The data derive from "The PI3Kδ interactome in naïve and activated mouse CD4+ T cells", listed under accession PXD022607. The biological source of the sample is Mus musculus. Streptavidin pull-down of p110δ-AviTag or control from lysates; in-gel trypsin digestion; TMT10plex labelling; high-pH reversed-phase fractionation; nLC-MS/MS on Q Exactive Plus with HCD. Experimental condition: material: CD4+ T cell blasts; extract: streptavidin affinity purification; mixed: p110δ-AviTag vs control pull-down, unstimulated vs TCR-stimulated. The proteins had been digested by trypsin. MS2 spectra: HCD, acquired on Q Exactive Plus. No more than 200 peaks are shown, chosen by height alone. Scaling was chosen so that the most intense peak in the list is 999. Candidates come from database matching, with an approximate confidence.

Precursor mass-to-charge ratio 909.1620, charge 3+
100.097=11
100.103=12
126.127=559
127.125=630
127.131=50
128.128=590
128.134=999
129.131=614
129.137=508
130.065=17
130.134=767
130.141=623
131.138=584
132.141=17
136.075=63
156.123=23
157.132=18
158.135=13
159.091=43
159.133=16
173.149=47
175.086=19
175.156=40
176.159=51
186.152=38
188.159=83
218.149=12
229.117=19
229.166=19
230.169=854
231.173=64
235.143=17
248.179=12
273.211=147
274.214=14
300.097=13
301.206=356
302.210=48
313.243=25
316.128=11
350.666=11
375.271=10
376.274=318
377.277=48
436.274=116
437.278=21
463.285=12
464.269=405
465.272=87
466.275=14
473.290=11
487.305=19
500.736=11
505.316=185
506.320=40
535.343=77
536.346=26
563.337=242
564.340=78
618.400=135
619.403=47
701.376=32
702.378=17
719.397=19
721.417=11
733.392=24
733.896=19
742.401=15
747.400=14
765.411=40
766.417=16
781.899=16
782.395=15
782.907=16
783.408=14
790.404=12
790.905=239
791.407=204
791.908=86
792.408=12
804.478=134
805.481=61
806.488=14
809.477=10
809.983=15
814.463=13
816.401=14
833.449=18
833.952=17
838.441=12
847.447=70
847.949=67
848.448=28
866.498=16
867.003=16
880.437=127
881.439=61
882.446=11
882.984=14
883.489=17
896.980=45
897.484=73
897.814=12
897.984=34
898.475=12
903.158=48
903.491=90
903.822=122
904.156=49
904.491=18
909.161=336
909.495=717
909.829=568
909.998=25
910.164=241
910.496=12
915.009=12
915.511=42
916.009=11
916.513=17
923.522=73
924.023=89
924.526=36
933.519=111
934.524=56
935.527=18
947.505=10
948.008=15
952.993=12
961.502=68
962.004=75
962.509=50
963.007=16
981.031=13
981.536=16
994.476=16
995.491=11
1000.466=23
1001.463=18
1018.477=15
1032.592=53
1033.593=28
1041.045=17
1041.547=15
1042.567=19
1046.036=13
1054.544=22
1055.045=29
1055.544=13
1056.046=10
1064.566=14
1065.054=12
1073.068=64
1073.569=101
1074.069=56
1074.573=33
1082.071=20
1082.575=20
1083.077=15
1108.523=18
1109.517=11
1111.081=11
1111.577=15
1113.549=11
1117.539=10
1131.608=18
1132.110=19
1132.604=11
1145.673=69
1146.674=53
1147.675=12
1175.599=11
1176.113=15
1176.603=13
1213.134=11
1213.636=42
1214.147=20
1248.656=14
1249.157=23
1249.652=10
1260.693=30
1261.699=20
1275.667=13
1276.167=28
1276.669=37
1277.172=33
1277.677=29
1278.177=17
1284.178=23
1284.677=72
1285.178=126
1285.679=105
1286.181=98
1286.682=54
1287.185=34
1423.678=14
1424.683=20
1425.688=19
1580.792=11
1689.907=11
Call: [TMT6plex]-AYVW[Oxidation]DNNK[TMT6plex]DLVEWLEK[TMT6plex], 90%
Share of listed intensity explained: 89%
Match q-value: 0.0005
Source protein: Acetyl-CoA carboxylase 1 (Acaca, Q5SWU9)
Organism: Mus musculus
Precursor neutral mass: 2724.464 Da
Residues whose order the peaks leave open: none
Annotated peaks:
* 126.127 = tag reporter
* 127.125 = tag reporter
* 127.131 = tag reporter
* 128.128 = tag reporter
* 128.134 = tag reporter
* 129.131 = tag reporter
* 129.137 = tag reporter
* 130.134 = tag reporter
* 130.141 = tag reporter
* 131.138 = tag reporter
* 132.141 = tag reporter+i
* 136.075 = immonium Y
* 159.091 = immonium W
* 229.117 = internal DL
* 230.169 = tag ion
* 231.173 = tag ion+i
* 273.211 = a1
* 274.214 = a1+i
* 301.206 = b1
* 302.210 = b1+i
* 316.128 = internal EW
* 376.274 = y1
* 377.277 = y1+i
* 436.274 = a2
* 437.278 = a2+i
* 464.269 = b2
* 465.272 = b2+i
* 466.275 = b2+2i
* 473.290 = internal K[TMT6plex]D
* 487.305 = y2-H2O
* 505.316 = y2
* 506.320 = y2+i
* 535.343 = a3
* 536.346 = a3+i
* 563.337 = b3
* 564.340 = b3+i
* 618.400 = y3
* 619.403 = y3+i
* 701.376 = internal DNNK[TMT6plex]
* 702.378 = internal DNNK[TMT6plex]+i
* 733.392 = b8^2
* 733.896 = b8^2+i
* 747.400 = b4-H2O
* 765.411 = b4
* 766.417 = b4+i
* 781.899 = b9-H2O^2
* 782.395 = b9-H2O^2+i
* 790.905 = b9^2
* 791.407 = b9^2+i
* 791.908 = b9^2+2i
* 792.408 = b9^2+3i
* 804.478 = y4
* 805.481 = y4+i
* 806.488 = y4+2i
* 809.477 = y9^2
* 809.983 = y9^2+i
* 838.441 = b10-H2O^2
* 847.447 = b10^2
* 847.949 = b10^2+i
* 848.448 = b10^2+2i
* 866.498 = y10^2
* 867.003 = y10^2+i
* 880.437 = b5
* 881.439 = b5+i
* 882.446 = b5+2i
* 896.980 = b11^2
* 897.484 = b11^2+i
* 897.984 = b11^2+2i
* 903.158 = p-H2O^3
* 903.491 = p-NH3^3
* 903.822 = p-NH3^3+i
* 904.156 = p-NH3^3+2i
* 904.491 = p-NH3^3+3i
* 909.161 = p^3
* 909.495 = p^3+i
* 909.829 = p^3+2i
* 910.164 = p^3+3i
* 915.009 = y11-NH3^2
* 915.511 = y5-H2O
* 916.513 = y5-H2O+i
* 923.522 = y11^2
* 924.023 = y11^2+i
* 924.526 = y11^2+2i
* 933.519 = y5
* 934.524 = y5+i
* 935.527 = y5+2i
* 952.993 = b12-NH3^2
* 961.502 = b12^2
* 962.004 = b12^2+i
* 962.509 = b12^2+2i
* 963.007 = b12^2+3i
* 981.031 = y12^2
* 981.536 = y12^2+i
* 994.476 = b6
* 1032.592 = y6
* 1033.593 = y6+i
* 1046.036 = b13-NH3^2
* 1054.544 = b13^2
* 1055.045 = b13^2+i
* 1055.544 = b13^2+2i
* 1056.046 = b13^2+3i
* 1073.068 = y13-H2O^2
* 1073.569 = y13-NH3^2
* 1074.069 = y13-NH3^2+i
* 1074.573 = y13-NH3^2+2i
* 1082.071 = y13^2
* 1082.575 = y13^2+i
* 1083.077 = y13^2+2i
* 1108.523 = b7
* 1109.517 = b7+i
* 1111.081 = b14^2
* 1111.577 = b14^2+i
* 1131.608 = y14^2
* 1132.110 = y14^2+i
* 1132.604 = y14^2+2i
* 1145.673 = y7
* 1146.674 = y7+i
* 1147.675 = y7+2i
* 1175.599 = b15^2
* 1213.134 = y15^2
* 1260.693 = y8
* 1261.699 = y8+i
* 1580.792 = b9